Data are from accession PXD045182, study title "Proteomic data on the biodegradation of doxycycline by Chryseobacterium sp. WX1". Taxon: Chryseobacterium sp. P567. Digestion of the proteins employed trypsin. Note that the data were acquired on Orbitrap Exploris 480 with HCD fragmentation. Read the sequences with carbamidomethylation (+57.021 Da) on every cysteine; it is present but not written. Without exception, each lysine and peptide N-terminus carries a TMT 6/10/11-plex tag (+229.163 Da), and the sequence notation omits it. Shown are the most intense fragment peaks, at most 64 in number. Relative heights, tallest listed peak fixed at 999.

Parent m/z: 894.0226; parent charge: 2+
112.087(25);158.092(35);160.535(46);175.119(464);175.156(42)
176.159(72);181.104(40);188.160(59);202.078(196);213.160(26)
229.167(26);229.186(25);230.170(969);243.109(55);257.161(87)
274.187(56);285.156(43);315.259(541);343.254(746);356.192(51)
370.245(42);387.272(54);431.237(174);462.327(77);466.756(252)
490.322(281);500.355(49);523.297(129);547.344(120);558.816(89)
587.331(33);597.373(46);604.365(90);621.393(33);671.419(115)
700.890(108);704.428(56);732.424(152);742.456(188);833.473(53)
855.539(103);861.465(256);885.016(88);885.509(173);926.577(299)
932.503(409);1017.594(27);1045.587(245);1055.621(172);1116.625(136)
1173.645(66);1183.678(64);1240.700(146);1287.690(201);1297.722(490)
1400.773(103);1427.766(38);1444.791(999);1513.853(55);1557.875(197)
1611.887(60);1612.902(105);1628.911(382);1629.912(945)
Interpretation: IFGGQEAIAGNIIVR
Chance of being right: 99%
Chemical formula: C78[13C]4H136N21[15N]O22 | Matched intensity: 74% | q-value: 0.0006 | Protein match: Large ribosomal subunit protein bL27 (rpmA, A0A411DP88) | Residues: 25-39 | Measured neutral mass: 1786.031 Da | Order taken from the database: none
Interpreted peaks:
m/z 175.119: y1
m/z 274.187: y2
m/z 387.272: y3
m/z 500.355: y4
m/z 671.419: y6
m/z 742.456: y7
m/z 855.539: y8
m/z 926.577: y9
m/z 1055.621: y10
m/z 1183.678: y11
m/z 1240.700: y12
m/z 1297.722: y13
m/z 1444.791: y14
m/z 343.254: b1
m/z 490.322: b2
m/z 547.344: b3
m/z 604.365: b4
m/z 732.424: b5
m/z 861.465: b6
m/z 932.503: b7
m/z 1045.587: b8
m/z 1116.625: b9
m/z 1173.645: b10
m/z 1287.690: b11
m/z 1400.773: b12
m/z 1513.853: b13
m/z 158.092: y1-NH3
m/z 257.161: y2-NH3
m/z 370.245: y3-NH3
m/z 597.373: y5-NH3
m/z 1427.766: y14-NH3
m/z 315.259: a1
m/z 462.327: a2
m/z 704.428: a5
m/z 833.473: a6
m/z 1017.594: a8
m/z 885.016: precursor-H2O^2
m/z 885.509: precursor-NH3^2
m/z 213.160: IV internal
m/z 243.109: GGQ internal
m/z 285.156: GNI internal
m/z 356.192: IAGN internal
m/z 112.087: imm(R-NH3)
m/z 230.170: cleaved tag